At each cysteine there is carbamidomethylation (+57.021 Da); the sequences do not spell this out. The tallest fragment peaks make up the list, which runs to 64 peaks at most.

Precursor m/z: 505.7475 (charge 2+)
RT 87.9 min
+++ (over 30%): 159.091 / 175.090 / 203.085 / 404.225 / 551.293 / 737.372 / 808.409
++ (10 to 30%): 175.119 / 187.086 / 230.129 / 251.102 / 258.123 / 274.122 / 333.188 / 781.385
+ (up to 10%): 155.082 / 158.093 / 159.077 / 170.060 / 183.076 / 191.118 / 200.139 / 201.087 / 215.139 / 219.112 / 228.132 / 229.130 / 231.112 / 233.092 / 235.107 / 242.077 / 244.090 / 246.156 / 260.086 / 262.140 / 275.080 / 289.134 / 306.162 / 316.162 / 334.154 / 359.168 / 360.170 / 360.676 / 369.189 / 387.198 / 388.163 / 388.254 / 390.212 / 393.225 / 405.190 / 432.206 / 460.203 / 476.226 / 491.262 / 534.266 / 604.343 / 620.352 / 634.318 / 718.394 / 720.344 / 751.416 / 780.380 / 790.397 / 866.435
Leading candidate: AMAWFASAR
Confidence: confident
Mods: none; Elemental formula: C46H67N13O11S; Precursor error: +0.1 ppm; Bonds covered: 7 of 8; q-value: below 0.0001; Species: Ruegeria pomeroyi; Observed mass: 1009.480 Da; Stretches of unproven order: A1-M2
Interpreted peaks:
ion	m/z
y1-NH3	158.09
internal AS	159.08
imm. W	159.09
a2	175.09
y1	175.12
internal FA-CO	191.12
b2	203.09
internal FA	219.11
y2-NH3	229.13
internal AW-CO	230.13
y2	246.16
internal AW	258.12
b3	274.12
internal WF-CO	306.16
y3-NH3	316.16
y3	333.19
internal WF	334.15
y6-NH3^2	360.68
y6^2	369.19
y4-NH3	387.20
y4	404.23
internal AWF	405.19
a4	432.21
b4	460.20
internal AWFA	476.23
y5-NH3	534.27
y5	551.29
y6-NH3	720.34
y6	737.37
y7-H2O	790.40
y7	808.41
Likely also present: GGICNLFAR, 2+, precursor 504.26. Ions: b3 228.13, b4 388.16, y3 393.23, y5 620.35, y6 780.38

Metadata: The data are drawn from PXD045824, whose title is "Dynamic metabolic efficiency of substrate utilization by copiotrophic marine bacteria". The study covers Alteromonas macleodii and Ruegeria pomeroyi DSS-3. Recorded for this sample: strain: DSS-3; material: cells; medium: acetate. Cleavage enzyme: trypsin. The experiment used Orbitrap Fusion as its mass spectrometer.